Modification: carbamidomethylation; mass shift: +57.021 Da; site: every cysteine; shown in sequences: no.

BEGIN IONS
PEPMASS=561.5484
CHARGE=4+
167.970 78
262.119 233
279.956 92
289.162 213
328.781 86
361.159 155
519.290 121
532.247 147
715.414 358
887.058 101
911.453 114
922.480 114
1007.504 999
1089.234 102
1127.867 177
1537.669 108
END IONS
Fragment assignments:
y2: 289.162
y4: 532.247
y9: 1007.504
b4: 519.290
b6: 715.414
internal-FN: 262.119
Shortlist:
1) KYNIPVIFNFPAGHIQDNR | fairly confident
Modifications: none
Theoretical neutral mass: 2242.1647 Da
Backbone bonds with an ion: 5 of 18
From protein: Muramoyltetrapeptide carboxypeptidase (SAMN05444388_101733, A0A1M5H888)
Protein positions: 293-311
Order not fixed by the main ion series: K1-I4, P5-V6, I7-F10, P11-I15, Q16-D17, N18-R19

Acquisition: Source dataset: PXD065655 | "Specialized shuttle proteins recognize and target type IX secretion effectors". Sampled organism(s): Flavobacterium johnsoniae. Recorded for this sample: strain: CJ1827 (streptomycin-resistant derivative of ATCC 17061); material: cell lysate; medium: Casitone Yeast Extract (CYE); extract: anti-GFP co-immunoprecipitation after DSSO cross-linking. Digestion enzyme: trypsin. Tandem mass spectra were obtained on Q Exactive Plus. Fragment m/z values are singly charged equivalents where a charge could be assigned, and as recorded otherwise.